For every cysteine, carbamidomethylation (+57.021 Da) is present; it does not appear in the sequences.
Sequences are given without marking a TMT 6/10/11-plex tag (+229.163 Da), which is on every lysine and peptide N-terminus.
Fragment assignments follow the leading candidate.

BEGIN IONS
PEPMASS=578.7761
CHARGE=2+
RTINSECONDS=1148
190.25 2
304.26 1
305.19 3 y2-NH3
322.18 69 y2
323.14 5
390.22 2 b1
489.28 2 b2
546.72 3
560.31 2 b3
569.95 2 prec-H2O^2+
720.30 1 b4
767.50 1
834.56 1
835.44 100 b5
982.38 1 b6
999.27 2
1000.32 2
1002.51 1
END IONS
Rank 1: CVACDFR - 99%
Modified residues: only the fixed ones; Mass error: +0.7 ppm; Explained intensity: 91%; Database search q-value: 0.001; Organism: Mus musculus; Order not fixed by the main ion series: none

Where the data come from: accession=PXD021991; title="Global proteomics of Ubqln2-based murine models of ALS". Organisms in this study: Homo sapiens and Mus musculus. Sample conditions: material: hippocampus; tmt channels: Ubqln2 knockout and wild type littermates mixed; method: TMT10-plex SPS-MS3, Orbitrap Fusion; fraction: 1. Proteins were proteolysed with trypsin. Fragmentation technique: CID. Low-resolution MS/MS; allow 0.5 m/z on fragment masses.